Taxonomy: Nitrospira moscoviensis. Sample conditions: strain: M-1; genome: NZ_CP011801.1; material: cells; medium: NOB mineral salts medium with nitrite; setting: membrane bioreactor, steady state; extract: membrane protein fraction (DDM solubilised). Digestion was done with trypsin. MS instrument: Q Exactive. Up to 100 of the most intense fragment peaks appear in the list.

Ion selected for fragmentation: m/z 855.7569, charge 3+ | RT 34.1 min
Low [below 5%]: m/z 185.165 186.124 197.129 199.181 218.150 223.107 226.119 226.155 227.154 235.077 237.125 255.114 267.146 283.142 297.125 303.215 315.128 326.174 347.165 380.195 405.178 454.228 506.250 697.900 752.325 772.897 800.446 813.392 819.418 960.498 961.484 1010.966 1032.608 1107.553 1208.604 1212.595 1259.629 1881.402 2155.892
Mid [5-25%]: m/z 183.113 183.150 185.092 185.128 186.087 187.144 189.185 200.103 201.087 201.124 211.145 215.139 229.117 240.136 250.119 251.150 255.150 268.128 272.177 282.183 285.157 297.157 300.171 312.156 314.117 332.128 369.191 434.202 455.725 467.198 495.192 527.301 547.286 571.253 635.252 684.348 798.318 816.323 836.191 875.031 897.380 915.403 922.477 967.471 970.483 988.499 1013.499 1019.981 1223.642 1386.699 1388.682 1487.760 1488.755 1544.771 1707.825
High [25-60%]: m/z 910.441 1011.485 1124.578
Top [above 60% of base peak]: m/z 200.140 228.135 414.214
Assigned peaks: y(3) (347.17); y(4) (434.20); y(5) (547.29); y(6) (684.35); y(7) (813.39); y(8) (910.44); y(8)++ (455.73); y(9) (1011.49); y(9)++ (506.25); y(10) (1124.58); y(11) (1223.64); y(12) (1386.70); y(13) (1487.76); y(14) (1544.77); y(14)++ (772.90); y(15) (1707.83); y(18)++ (1019.98); b(2) (228.14); b(3) (414.21); b(4) (527.30); y(10)-NH3 (1107.55); y(18)-H2O++ (1010.97); a(2) (200.14); internal LS-H2O (183.11); internal IP-CO (183.15); internal PS (185.09); internal IT-CO (187.14); internal IT-H2O (197.13); internal LS (201.12); internal IP (211.15); internal IT (215.14); internal SM[Oxidation] (235.08); internal HL (251.15); internal IW-CO (272.18); internal IW (300.17); internal PSM[Oxidation]-H2O (314.12); internal PSM[Oxidation] (332.13); internal EHL (380.20); internal PSM[Oxidation]Y (495.19); y(13) M+1 (1488.76)
Possible identities: {"NIWIPSM[Oxidation]YGTYVITPEHLSGDR": 0.99}
Formula: C116H173N29O35S | Calculated mass: 2564.2370 Da | Cleavages seen: 16 of 21 | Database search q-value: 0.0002 | From protein: Uncharacterized protein (NITMOv2_0186, A0A0K2G6M7) | Order not shown by the fragments: N1-I2, P5-M7, G20-R22